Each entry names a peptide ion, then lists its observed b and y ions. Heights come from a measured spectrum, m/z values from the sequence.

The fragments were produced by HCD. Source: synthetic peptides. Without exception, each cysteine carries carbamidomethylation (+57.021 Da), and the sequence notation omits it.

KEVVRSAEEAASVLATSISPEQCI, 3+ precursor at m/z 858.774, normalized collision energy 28
132.102	0.107 = y1
292.133	0.862 = y2
420.191	0.213 = y3
550.291	0.148 = b10^2
585.809	0.244 = b11^2
646.286	1.000 = y5
678.859	0.536 = b13^2
733.319	0.467 = y6
735.402	0.651 = b14^2
770.920	0.538 = b15^2
821.444	0.405 = b16^2
864.960	0.115 = b17^2
899.495	0.087 = b8
921.502	0.189 = b18^2
933.435	0.087 = y8
965.018	0.461 = b19^2
1028.537	0.078 = b9
1078.066	0.096 = b21^2
1142.095	0.208 = b22^2
1218.604	0.081 = y11
1356.712	0.080 = b13

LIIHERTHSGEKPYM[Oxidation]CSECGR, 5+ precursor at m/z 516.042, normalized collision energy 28
175.119	0.045 = y1
196.589	0.064 = y3^2
227.175	0.197 = b2
232.140	0.267 = y2
304.626	0.015 = y5^2
340.259	0.013 = b3
384.642	0.017 = y6^2
392.171	1.000 = y3
467.925	0.014 = b12^3
500.788	0.054 = b8^2
521.214	0.371 = y4
554.630	0.030 = b14^3
603.642	0.109 = b15^3
608.246	0.130 = y5
637.336	0.046 = b11^2
656.985	0.169 = b16^3
685.996	0.221 = b17^3
700.628	0.078 = y17^3
729.010	0.098 = b18^3
745.297	0.021 = y12^2
746.314	0.097 = y18^3
768.276	0.066 = y6
788.813	0.019 = y13^2

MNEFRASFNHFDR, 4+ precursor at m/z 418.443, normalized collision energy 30
175.119	0.490 = y1
219.111	0.015 = y3^2
246.091	0.049 = b2
287.640	0.542 = y4^2
290.146	0.227 = y2
344.662	0.132 = y5^2
375.133	0.013 = b3
383.856	0.052 = y9^3
418.196	0.083 = y6^2
432.879	0.244 = y10^3
437.214	1.000 = y3
461.712	0.061 = y7^2
475.893	0.216 = y11^3
497.230	0.208 = y8^2
513.908	0.574 = y12^3
574.273	0.341 = y4
575.281	0.139 = y9^2
617.775	0.011 = b10^2
648.815	0.247 = y10^2
688.316	0.181 = y5
713.337	0.104 = y11^2
835.385	0.063 = y6
836.372	0.034 = b7
922.417	0.017 = y7

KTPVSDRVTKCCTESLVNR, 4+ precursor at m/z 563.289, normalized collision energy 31
175.119	0.045 = y1
230.150	0.053 = b2
289.162	0.022 = y2
388.230	0.058 = y3
442.253	0.010 = b8^2
501.314	0.034 = y4
541.608	0.020 = y13^3
569.753	0.023 = y9^2
588.346	0.132 = y5
608.961	0.012 = y15^3
628.330	0.011 = b6
633.800	0.011 = y10^2
641.984	0.030 = y16^3
674.335	1.000 = y17^3
708.018	0.238 = y18^3
717.389	0.070 = y6
811.909	0.010 = y13^2
818.437	0.056 = y7
883.500	0.016 = b8
912.938	0.078 = y15^2
962.472	0.044 = y16^2
978.467	0.030 = y8
1138.498	0.010 = y9